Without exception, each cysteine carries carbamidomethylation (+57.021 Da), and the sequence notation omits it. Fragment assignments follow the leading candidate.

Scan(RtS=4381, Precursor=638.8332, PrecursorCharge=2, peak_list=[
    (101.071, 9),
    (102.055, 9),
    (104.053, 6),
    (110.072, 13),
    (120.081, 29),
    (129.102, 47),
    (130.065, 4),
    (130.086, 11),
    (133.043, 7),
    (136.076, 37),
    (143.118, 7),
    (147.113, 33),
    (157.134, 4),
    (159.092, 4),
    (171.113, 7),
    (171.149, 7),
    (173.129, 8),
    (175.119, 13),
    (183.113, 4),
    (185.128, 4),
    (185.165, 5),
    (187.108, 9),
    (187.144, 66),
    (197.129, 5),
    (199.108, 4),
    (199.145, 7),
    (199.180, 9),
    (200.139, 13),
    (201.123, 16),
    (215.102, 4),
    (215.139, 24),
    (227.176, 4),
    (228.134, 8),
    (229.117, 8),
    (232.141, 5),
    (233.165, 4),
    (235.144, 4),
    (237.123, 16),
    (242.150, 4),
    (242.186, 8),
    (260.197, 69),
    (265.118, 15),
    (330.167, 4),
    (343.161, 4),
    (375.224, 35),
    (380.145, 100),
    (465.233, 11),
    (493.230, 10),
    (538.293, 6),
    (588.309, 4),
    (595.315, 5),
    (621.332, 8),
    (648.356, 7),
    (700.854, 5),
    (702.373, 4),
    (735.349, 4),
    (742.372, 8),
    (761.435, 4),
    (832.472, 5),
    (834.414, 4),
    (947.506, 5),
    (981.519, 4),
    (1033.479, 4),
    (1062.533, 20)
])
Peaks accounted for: 147.11 [y1], 260.20 [y2], 648.36 [y6], 761.44 [y7], 832.47 [y8], 947.51 [y9], 1062.53 [y10], 588.31 [y11++], 215.14 [b2], 330.17 [b3], 129.10 [y1-H2O], 130.09 [y1-NH3], 242.19 [y2-H2O], 197.13 [b2-H2O], 187.14 [a2], 102.06 [imm. E]
Rank 1: TIDDALTEASIK
Match probability: 99%
Close rivals: none
Modifications: none
Formula: C54H93N13O22
Mass error: -3.1 ppm
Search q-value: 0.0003

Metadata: The digest was prepared with trypsin.